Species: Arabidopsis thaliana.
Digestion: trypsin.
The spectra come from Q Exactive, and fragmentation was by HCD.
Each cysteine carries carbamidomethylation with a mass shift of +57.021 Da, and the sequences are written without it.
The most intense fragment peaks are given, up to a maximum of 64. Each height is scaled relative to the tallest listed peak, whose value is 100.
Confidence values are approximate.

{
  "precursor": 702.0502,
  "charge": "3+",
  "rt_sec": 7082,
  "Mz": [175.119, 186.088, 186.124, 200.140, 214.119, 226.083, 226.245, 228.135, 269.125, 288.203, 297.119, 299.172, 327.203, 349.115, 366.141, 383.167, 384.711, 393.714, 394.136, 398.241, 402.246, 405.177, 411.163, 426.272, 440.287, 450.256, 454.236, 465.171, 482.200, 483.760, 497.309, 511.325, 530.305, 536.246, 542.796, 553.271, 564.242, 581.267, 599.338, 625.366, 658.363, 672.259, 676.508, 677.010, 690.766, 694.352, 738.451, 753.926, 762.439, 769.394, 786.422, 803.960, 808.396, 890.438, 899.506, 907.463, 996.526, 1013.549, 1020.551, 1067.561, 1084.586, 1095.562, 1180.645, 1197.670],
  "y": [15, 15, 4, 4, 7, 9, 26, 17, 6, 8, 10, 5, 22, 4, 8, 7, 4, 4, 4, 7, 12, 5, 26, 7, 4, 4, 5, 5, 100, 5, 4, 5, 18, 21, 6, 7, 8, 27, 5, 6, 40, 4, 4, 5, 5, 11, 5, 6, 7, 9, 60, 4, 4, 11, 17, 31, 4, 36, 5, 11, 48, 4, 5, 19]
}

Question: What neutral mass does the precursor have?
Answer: 2103.129 Da, calculated as (m/z − 1.00728) × 3.

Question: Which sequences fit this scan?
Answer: [-17.0265]-QNANAVLNVIANLQQQNLR
Estimated probability: 99%
Close rivals: none in contention

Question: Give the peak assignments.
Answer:
| m/z | ion |
|---|---|
| 175.12 | y1 |
| 186.09 | internal NA |
| 186.12 | internal NV-CO |
| 200.14 | internal LN-CO |
| 214.12 | internal NV |
| 226.08 | b2 |
| 228.14 | internal LN |
| 269.13 | a3 |
| 288.20 | y2 |
| 297.12 | b3 |
| 299.17 | internal IAN |
| 327.20 | internal VLN |
| 383.17 | a4 |
| 393.71 | y6²⁺ |
| 394.14 | b4-NH3 |
| 398.24 | internal NAVL |
| 402.25 | y3 |
| 411.16 | b4 |
| 426.27 | internal VLNV |
| 440.29 | internal LNVI |
| 450.26 | y7²⁺ |
| 465.17 | b5-NH3 |
| 482.20 | b5 |
| 530.31 | y4 |
| 542.80 | y9²⁺ |
| 553.27 | a6 |
| 564.24 | b6-NH3 |
| 581.27 | b6 |
| 599.34 | y10²⁺ |
| 658.36 | y5 |
| 694.35 | b7 |
| 753.93 | y13-NH3²⁺ |
| 762.44 | y13²⁺ |
| 769.39 | y6-NH3 |
| 786.42 | y6 |
| 808.40 | b8 |
| 890.44 | b9-NH3 |
| 899.51 | y7 |
| 907.46 | b9 |
| 996.53 | y8-NH3 |
| 1013.55 | y8 |
| 1020.55 | b10 |
| 1067.56 | y9-NH3 |
| 1084.59 | y9 |
| 1180.65 | y10-NH3 |
| 1197.67 | y10 |

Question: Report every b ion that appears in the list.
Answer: b2, b3, b4, b5, b6, b7, b8, b9 and b10.

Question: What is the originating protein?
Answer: Aspartyl protease AED3 (AED3, O04496), residues 413 to 431.

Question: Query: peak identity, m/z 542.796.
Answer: Peak m/z 542.796 -> y9²⁺: the last 9 residues (ANLQQQNLR), charge 2+.

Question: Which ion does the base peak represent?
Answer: m/z 482.200: b5, the first 5 residues (QNANA), charge 1+.